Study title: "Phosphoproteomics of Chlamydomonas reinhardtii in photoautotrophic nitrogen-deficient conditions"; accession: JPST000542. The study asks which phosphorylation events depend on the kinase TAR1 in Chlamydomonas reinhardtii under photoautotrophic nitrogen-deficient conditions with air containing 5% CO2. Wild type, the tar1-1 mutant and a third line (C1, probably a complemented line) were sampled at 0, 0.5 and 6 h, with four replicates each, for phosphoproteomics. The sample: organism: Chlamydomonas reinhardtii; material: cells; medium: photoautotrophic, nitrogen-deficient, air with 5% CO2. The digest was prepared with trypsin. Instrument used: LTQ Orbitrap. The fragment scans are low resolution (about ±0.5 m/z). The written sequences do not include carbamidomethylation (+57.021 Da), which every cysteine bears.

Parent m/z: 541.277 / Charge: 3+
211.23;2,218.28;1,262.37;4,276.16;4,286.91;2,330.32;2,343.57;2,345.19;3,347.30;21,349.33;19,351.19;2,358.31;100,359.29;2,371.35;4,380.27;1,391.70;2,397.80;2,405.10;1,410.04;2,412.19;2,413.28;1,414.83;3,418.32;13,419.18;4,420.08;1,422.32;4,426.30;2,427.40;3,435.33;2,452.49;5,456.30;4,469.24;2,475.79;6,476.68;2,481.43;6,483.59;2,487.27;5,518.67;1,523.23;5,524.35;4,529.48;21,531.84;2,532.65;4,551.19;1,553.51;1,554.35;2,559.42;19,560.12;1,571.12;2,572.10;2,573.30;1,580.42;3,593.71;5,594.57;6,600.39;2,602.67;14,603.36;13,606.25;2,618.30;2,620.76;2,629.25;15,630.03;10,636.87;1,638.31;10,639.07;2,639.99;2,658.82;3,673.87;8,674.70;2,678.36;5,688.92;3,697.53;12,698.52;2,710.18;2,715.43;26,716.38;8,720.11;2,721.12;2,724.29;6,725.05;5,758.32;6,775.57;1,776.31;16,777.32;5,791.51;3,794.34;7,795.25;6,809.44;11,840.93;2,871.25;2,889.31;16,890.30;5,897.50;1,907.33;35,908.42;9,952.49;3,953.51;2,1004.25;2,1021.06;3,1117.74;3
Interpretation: LPS[Phospho]IDSTLPLSAATR 0.85; alternatively LPSIDS[Phospho]TLPLSAATR 0.10
The fragments leave the site open.
Modifications: phosphorylation on S3 | Chemical formula: C67H117N18O26P | Theoretical neutral mass: 1620.8124 Da | Intensity explained: 57% | Residues whose order the peaks leave open: L1-D5, S6-T7, P9-L10, T14-R15
Identified fragments for the leading candidate:
276.16: y2
347.30: y3
358.31: y7^2+
397.80: b7^2+
414.83: y8^2+
418.32: y4
419.18: y4 M+1
487.27: y5-H2O
559.42: b10^2+
600.39: y6-H2O
602.67: b11^2+
606.25: b5
629.25: b12-H2O^2+
638.31: b12^2+
673.87: b13^2+
697.53: y13-H2O^2+ or y7-H2O
715.43: y7
716.38: y7 M+1
776.31: b7-H2O
777.32: b7-H2O M+1
794.34: b7
809.44: b8-H3PO4
907.33: b8
908.42: b8 M+1
1117.74: b10